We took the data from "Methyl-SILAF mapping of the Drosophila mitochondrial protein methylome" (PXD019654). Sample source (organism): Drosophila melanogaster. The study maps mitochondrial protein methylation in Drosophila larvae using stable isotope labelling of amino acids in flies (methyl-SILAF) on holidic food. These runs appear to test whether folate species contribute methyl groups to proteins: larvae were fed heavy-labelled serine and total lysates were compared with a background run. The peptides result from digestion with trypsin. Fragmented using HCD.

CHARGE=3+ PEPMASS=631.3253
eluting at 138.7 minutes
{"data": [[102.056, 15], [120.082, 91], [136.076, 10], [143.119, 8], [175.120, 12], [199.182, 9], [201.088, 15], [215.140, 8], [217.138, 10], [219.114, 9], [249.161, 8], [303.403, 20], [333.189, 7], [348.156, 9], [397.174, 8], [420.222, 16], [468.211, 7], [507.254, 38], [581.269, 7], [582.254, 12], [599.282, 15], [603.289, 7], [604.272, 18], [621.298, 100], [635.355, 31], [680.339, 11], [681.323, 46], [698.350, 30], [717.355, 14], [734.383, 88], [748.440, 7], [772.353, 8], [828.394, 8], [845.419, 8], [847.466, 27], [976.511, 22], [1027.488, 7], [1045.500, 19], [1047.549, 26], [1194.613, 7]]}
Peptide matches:
  QGLDANVFAEIINSSTGR - 0.99
Modified residues: none; Formula: C80H130N24O29; Calculated monoisotopic mass: 1890.9436 Da; Mass error: +5.6 ppm; Intensity explained: 86%; Bonds covered: 11 of 17; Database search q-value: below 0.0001; Measured neutral mass: 1890.954 Da
Marked peaks:
y6+ 621.298
immonium F 120.082
y7+ 734.383
b7-NH3+ 681.323
y5+ 507.254
b7+ 698.350
y8+ 847.466
y10+ 1047.549
y9+ 976.511
b10+ 1045.500
y6-NH3+ 604.272
y4+ 420.222
int(AE) 201.088
immonium E 102.056
b6+ 599.282
y7-NH3+ 717.355
y1+ 175.120
b6-NH3+ 582.254
b7-H2O+ 680.339
int(FA) 219.114
int(FAE) 348.156
b8+ 845.419
b4-NH3+ 397.174
b8-NH3+ 828.394
y6-H2O+ 603.289
b10-H2O+ 1027.488
y3+ 333.189
b6-H2O+ 581.269
y11+ 1194.613
b5-NH3+ 468.211